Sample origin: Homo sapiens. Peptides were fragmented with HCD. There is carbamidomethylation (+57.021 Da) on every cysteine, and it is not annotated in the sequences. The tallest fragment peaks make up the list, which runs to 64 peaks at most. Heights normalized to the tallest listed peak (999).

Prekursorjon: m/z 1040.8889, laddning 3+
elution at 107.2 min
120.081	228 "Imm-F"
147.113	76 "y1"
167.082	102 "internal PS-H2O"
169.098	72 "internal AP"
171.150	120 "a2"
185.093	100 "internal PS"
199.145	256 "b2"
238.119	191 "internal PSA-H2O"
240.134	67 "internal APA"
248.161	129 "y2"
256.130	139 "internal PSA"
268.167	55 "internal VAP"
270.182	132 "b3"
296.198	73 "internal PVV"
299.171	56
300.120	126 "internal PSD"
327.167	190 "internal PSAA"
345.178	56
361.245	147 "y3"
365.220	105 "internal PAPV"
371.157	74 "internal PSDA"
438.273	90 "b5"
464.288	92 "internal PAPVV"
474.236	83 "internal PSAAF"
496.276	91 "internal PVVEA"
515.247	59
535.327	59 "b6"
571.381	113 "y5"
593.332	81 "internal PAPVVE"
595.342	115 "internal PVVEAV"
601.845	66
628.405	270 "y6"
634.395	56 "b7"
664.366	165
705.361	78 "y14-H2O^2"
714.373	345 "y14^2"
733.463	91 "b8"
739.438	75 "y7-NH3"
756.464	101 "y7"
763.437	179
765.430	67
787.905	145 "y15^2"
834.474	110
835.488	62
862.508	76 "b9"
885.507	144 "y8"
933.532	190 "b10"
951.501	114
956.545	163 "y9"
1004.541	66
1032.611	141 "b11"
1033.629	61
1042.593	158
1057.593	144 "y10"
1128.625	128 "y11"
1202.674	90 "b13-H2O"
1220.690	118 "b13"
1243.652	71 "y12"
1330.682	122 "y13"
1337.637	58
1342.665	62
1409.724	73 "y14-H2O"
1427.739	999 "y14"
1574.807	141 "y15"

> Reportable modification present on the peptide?
No, there is none to report.

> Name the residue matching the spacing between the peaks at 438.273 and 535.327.
The gap amounts to 97.054; the matching residue is proline (P) at residue mass 97.053.

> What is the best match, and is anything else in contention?
VVAPAPVVEAVSTPSAAFPSDATAEQGPILTK
ID confidence: confident

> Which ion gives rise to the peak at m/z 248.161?
Assignment for m/z 248.161: y2, i.e. the last 2 residues (TK), charge 1+.

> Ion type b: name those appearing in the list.
b2, b3, b5, b6, b7, b8, b9, b10, b11 and b13.

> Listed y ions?
y1, y2, y3, y5, y6, y7, y8, y9, y10, y11, y12, y13, y14 and y15.